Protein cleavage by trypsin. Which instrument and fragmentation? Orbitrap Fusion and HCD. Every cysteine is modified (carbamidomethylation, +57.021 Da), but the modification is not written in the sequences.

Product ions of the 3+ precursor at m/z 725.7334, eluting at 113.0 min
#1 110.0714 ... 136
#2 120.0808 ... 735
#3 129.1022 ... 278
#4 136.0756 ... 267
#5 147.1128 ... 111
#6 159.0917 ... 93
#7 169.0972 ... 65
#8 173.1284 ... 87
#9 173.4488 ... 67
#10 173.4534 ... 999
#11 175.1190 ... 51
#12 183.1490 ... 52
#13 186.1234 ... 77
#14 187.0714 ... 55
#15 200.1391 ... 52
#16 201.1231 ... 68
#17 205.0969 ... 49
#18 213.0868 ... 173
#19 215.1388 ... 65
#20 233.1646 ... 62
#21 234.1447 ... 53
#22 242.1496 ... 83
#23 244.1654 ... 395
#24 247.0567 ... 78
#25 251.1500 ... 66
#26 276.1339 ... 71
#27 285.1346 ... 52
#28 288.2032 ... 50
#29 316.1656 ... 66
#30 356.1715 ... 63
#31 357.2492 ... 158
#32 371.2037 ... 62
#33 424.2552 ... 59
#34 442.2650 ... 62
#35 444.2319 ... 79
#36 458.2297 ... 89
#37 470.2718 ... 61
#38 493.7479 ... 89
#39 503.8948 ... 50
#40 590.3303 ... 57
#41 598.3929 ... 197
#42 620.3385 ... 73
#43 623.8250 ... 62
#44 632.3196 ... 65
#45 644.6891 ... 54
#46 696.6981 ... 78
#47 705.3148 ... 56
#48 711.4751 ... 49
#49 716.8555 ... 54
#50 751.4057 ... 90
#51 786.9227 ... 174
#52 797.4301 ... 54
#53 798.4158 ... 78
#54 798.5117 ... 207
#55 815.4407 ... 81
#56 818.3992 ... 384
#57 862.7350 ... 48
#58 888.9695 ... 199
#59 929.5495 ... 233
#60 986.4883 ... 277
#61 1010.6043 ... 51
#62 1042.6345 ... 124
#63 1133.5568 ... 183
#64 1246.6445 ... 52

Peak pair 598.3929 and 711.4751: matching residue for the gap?
Peak-to-peak difference 113.0822; matches leucine or isoleucine (L/I), residue mass 113.0841.

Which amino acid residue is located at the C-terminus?
Lysine, symbol K.

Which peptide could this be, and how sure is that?
FHAIYWPAFLMSLGLALPK
Estimated probability: 0.99
Other contenders: nothing close

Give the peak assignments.
120.08 -> F immonium, 244.17 -> y2, 818.40 -> b6, 129.10 -> y1-H2O, 986.49 -> b8, 136.08 -> Y immonium, 929.55 -> y9, 798.51 -> y8, 598.39 -> y6, 1133.56 -> b9, 357.25 -> y3, 110.07 -> H immonium, 1042.63 -> y10, 147.11 -> y1, 159.09 -> W immonium, 493.75 -> b8(2+), 458.23 -> b7(2+), 173.13 -> int(SL-CO), 242.15 -> int(GLA), 201.12 -> int(SL), 316.17 -> int(PAF), 169.10 -> int(PA), 632.32 -> b5, 356.17 -> b3, 623.83 -> b10(2+), 285.13 -> b2, 1246.64 -> b10, 711.48 -> y7

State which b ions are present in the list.
b2, b3, b5, b6, b7, b8, b9 and b10.

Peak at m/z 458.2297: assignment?
m/z 458.2297 is labelled b7(2+), which refers to the first 7 residues (FHAIYWP), charge 2+.